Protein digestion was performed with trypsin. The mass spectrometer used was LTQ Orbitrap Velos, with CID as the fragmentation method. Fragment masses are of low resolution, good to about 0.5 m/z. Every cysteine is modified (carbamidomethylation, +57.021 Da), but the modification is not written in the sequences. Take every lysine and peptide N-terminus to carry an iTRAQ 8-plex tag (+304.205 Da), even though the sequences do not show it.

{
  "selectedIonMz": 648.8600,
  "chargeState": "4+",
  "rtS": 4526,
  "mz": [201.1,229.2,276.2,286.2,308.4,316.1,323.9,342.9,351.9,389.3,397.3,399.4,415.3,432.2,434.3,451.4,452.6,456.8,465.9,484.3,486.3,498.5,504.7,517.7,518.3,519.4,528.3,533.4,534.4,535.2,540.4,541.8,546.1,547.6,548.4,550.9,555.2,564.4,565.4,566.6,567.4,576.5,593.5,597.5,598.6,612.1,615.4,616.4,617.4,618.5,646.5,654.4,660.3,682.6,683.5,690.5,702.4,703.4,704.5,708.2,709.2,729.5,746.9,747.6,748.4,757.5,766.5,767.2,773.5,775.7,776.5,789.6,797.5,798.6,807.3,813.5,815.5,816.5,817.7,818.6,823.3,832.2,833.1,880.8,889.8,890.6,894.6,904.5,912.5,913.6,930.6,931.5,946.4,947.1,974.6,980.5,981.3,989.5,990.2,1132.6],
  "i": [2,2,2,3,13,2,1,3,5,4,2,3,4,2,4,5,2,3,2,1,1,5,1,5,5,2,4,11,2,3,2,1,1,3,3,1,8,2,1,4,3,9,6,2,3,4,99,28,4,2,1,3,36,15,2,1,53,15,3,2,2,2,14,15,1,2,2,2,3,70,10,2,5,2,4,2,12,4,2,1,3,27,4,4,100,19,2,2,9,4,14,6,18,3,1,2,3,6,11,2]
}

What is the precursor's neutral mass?
Multiplying (m/z − 1.00728) by 4 gives a neutral mass of 2591.411 Da.

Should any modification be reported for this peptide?
None to report.

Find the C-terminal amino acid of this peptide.
R, that is, arginine.

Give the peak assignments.
389.3  y3+ +ITR
518.3  y4+ +E
615.4  y5+ +P
308.4  y5++
702.4  y6+ +S
815.5  y7+ +L
930.6  y8+ +D
434.3  b1+ +E
533.4  b2+ +V
576.5  b8++
682.6  b10++ +VL
746.9  b11++ +E
775.7  b12++ +G
832.2  b13++ +I
889.8  b14++ +D
946.4  b15++ +L
797.5  y7-H2O+
912.5  y8-H2O+
519.4  y4+ M+1
534.4  b2+ M+1
616.4  y5+ M+1
703.4  y6+ M+1
798.6  y7-H2O+ M+1
816.5  y7+ M+1
913.6  y8-H2O+ M+1
931.5  y8+ M+1

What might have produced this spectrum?
EVLPDHVGVLEGIDLSPEITR
Reliability: 0.99
Could also be: none found

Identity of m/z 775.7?
m/z 775.7 is assigned as b12++, that is, the first 12 residues (EVLPDHVGVLEG), charge 2+.

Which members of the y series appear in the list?
y3, y4, y5, y6, y7 and y8.

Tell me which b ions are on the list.
b1, b2, b8, b10, b11, b12, b13, b14 and b15.

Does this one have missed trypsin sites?
No missed sites.